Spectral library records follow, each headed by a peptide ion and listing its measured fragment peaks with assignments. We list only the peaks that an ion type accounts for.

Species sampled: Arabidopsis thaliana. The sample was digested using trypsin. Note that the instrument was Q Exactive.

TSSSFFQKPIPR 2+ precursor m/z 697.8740
101.071 11 Q immonium
120.081 97 F immonium
161.092 25 a2
171.076 17 b2-18
175.119 32 y1
189.087 20 b2
255.145 24 y2-17
258.108 11 b3-18
272.172 36 y2
276.135 16 int FQ
345.142 7 b4-18
482.308 100 y4
610.404 39 y5
738.459 40 y6
885.527 49 y7
1032.599 16 y8
1119.626 18 y9
1206.658 19 y10
Reliability: 99%